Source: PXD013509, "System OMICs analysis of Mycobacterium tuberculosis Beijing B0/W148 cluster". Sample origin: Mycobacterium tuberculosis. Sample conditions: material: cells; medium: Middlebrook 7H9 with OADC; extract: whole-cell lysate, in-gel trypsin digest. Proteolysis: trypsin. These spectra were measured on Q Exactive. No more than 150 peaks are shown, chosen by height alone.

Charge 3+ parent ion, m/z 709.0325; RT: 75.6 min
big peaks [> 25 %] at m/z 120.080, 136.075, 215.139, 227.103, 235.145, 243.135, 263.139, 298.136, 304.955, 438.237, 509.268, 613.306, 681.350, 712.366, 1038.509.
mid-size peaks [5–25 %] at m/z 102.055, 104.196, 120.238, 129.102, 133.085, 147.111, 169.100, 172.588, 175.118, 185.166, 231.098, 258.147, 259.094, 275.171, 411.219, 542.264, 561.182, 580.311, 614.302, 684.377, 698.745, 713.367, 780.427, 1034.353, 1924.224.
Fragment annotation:
imm. Y: 136.08
a(2)+: 235.15
y(6)+: 681.35
PE internal: 227.10
b(2)+: 263.14
IE internal: 243.14
y(4)+: 509.27
y(3)+: 438.24
y(9)+: 1038.51
IE-CO internal: 215.14
y(5)+: 580.31
EE internal: 259.09
y(1)-H2O+: 129.10
y(7)+: 780.43
EE-CO internal: 231.10
imm. E: 102.06
y(1)+: 147.11
y(2)+: 275.17
b(5)-H2O+: 542.26
y(2)-NH3+: 258.15
ID: YVPEALMAVIEEVTAAYQK
P(correct): 99%
PTMs: none
Formula: C97H153N21O30S
Backbone bonds with an ion: 9 of 18
Protein match: Tryptophan synthase beta chain (trpB, P9WFX9)
Taxon: Mycobacterium tuberculosis
Stretches of unproven order: Y1-V2, P3-I10